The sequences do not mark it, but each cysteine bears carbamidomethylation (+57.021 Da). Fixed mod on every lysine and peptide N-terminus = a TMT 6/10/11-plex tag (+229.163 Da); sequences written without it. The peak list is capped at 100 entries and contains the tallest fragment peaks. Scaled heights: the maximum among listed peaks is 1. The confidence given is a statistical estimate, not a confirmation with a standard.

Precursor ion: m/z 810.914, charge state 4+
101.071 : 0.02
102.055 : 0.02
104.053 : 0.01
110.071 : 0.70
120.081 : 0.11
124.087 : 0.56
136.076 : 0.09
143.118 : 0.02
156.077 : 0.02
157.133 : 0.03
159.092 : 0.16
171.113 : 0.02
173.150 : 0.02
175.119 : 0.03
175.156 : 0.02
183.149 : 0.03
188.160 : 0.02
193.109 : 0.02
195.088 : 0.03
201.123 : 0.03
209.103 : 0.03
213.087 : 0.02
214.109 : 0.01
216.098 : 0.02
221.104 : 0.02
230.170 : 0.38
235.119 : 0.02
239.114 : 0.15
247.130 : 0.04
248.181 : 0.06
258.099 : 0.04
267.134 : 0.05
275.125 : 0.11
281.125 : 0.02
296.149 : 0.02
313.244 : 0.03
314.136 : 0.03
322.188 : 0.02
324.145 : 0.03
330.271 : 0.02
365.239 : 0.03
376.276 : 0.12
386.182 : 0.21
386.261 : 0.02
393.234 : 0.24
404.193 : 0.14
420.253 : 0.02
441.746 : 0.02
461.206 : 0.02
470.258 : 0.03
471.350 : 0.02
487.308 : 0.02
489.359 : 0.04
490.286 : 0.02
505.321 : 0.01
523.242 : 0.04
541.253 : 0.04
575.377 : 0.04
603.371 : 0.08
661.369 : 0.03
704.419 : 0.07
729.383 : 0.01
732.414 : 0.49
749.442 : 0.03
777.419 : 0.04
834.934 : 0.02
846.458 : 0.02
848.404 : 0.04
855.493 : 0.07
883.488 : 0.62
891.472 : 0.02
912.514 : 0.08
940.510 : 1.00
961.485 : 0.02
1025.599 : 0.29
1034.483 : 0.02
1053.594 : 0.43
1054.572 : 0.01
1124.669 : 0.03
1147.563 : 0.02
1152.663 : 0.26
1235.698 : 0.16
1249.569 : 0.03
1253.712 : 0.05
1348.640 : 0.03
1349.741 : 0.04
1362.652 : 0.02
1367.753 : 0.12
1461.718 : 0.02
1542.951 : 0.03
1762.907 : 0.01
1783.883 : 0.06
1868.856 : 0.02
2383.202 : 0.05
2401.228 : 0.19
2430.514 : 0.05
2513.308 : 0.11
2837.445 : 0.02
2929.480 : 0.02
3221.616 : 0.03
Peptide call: YPIEHGIITNWDDMEKIWHHTF, probability 99%
Modified residues: only the fixed ones | Elemental formula: C146[13C]8H220N34[15N]2O39S | Theoretical neutral mass: 3239.6268 Da | Explained intensity: 45% | Neutral mass: 3239.627 Da | Termini: one end was not made by the enzyme | Order taken from the database: H5-I8, M14-K16, I17-W18, T21-F22
Assignments: immonium E = 102.055; immonium M = 104.053; immonium H = 110.071; immonium F = 120.081; immonium Y = 136.076; immonium W = 159.092; whole tag = 230.170; y2 = 267.134; a1 = 365.239; y3-H2O = 386.182; b1 = 393.234; y3 = 404.193; WHH internal = 461.206; b2 = 490.286; y4-H2O = 523.242; y4 = 541.253; a3 = 575.377; b3 = 603.371; a4 = 704.419; y9^2 = 729.383; b4 = 732.414; b11^2 = 777.419; b12^2 = 834.934; a8 = 1124.669; b8 = 1152.663; b9-H2O = 1235.698; b9 = 1253.712; b10-H2O = 1349.741; b10 = 1367.753; b13 = 1783.883; b16-H2O = 2383.202; b16 = 2401.228; b19 = 2837.445

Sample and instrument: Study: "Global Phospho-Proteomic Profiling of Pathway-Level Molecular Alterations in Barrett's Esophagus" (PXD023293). Sample species: Homo sapiens. Sample conditions: material: esophageal biopsy; multiplexed: Barrett's esophagus, paired adjacent normal and non-Barrett's control biopsies. Proteins were subjected to digestion with trypsin. Source instrument: Q Exactive HF-X. Charge deconvolution was applied to those fragments whose charge was readable.